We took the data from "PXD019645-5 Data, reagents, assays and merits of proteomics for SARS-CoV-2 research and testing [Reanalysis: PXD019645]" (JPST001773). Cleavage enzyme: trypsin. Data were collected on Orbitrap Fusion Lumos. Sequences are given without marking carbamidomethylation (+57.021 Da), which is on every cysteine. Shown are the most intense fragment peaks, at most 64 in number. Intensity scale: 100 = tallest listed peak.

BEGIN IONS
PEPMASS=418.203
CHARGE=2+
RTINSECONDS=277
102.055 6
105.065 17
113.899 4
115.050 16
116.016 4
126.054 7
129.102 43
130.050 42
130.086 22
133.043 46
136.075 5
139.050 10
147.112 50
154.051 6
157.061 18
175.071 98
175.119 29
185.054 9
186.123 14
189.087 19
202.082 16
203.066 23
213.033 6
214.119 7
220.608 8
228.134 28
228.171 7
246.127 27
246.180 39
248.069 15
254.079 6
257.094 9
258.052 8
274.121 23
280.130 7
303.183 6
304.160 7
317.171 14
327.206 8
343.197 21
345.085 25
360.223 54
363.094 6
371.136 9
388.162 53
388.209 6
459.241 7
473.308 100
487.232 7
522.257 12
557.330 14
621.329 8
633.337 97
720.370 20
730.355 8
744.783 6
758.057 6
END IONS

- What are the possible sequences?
  DSCLNVK
Estimated confidence: high
Also possible: -

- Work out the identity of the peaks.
  y1 at 147.112; y2 at 246.180; y3 at 360.223; y4 at 473.308; y5 at 633.337; y5++ at 317.171; y6 at 720.370; b2 at 203.066; b3 at 363.094; y1-H2O at 129.102; y1-NH3 at 130.086; y2-H2O at 228.171; y3-NH3 at 343.197; b2-H2O at 185.054; b3-H2O at 345.085; a2 at 175.071; int NV-CO at 186.123; int NV at 214.119; int LN at 228.134; int CL-CO at 246.127; int SC at 248.069; int CL at 274.121; int CLN at 388.162; int CLNV at 487.232; immonium C(cam) at 133.043

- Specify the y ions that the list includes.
  y1, y2, y3, y4, y5 and y6.